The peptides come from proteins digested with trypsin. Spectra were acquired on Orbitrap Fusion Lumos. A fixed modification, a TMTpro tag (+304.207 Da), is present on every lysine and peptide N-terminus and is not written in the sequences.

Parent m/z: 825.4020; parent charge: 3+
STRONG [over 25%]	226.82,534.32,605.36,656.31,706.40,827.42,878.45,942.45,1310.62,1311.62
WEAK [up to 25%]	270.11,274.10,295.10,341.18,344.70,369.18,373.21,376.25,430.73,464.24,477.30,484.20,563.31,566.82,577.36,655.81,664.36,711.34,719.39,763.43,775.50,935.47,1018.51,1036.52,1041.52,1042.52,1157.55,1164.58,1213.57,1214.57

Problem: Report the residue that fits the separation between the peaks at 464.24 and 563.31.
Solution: The residue matching the gap of 99.07 is valine (V), residue mass 99.07.

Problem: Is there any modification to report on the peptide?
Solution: None.

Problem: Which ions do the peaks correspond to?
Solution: 464.24 [y4+], 563.31 [y5+], 664.36 [y6+], 827.42 [y7+], 942.45 [y8+], 1041.52 [y9+], 1213.57 [y11+], 1310.62 [y12+], 655.81 [y12++], 376.25 [b1+], 477.30 [b2+], 534.32 [b3+], 605.36 [b4+], 706.40 [b5+], 763.43 [b6+], 878.45 [b7+], 935.47 [b8+], 1036.52 [b9+], 1164.58 [b10+], 1018.51 [b9-H2O+], 577.36 [a4+], 270.11 [PGD internal], 274.10 [TGD internal], 369.18 [PGDV internal], 484.20 [PGDVD internal], 1214.57 [y11+ 13C], 1311.62 [y12+ 13C]

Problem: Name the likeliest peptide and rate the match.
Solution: ATGATGDGTQPGDVDYTVSTTR (confident, 99%)